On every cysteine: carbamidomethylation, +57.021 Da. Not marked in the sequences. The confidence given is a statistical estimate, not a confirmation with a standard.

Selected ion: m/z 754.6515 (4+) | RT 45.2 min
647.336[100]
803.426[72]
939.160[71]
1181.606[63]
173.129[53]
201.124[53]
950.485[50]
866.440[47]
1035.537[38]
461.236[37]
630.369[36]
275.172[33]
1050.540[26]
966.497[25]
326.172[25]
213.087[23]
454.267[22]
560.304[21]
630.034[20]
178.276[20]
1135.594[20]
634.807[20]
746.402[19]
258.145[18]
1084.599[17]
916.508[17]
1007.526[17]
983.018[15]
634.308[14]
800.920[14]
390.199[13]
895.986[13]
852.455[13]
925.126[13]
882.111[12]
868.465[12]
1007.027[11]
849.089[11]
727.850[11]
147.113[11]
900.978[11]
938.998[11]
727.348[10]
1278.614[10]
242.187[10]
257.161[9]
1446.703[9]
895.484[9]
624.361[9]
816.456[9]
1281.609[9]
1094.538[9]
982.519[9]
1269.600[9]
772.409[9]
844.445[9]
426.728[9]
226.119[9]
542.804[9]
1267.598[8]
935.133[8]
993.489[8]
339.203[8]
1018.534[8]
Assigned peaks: y1 147.113 | a2 173.129 | b2 201.124 | internal PD 213.087 | internal LK 242.187 | y2-H2O 257.161 | y2-NH3 258.145 | y2 275.172 | internal PDL 326.172 | internal PALG 339.203 | y3 390.199 | internal PDLK 454.267 | y4 461.236 | y11++ 542.804 | y5 560.304 | y6 647.336 | y7 746.402 | y8 803.426 | y15++ 816.456 | b16++ 844.445 | b25+++ 852.455 | y25+++ 868.465 | y17++ 895.484 | y17++ isotope 895.986 | b17++ 900.978 | y9 916.508 | y18++ 938.998 | y27+++ 939.160 | b18++ 966.497 | y19++ 982.519 | y19++ isotope 983.018 | b10-NH3 1035.537 | b20++ 1050.540 | y11 1084.599 | b22++ 1135.594 | y23++ 1181.606
Call: VTPDLKPTEASSSAFRLMPALGVSVADQK 99%
PTMs: none | Molecular formula: C132H219N35O43S | Monoisotopic mass: 3014.5747 Da | Precursor error: +0.7 ppm | Protein: Nuclear factor related to kappa-B-binding protein (NFRKB, Q6P4R8) | Neutral mass: 3014.577 Da

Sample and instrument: The study covers Homo sapiens and Mus musculus. PAC digest on HILIC beads (KingFisher) with trypsin; nanoLC on 25 cm Aurora C18 column, 70 min gradient; Orbitrap Fusion Lumos, DIA mode (45 windows). The sample: genotype: JMJD5 catalytically dead mutant. The sample was digested using trypsin. These are HCD spectra acquired on Orbitrap Fusion Lumos.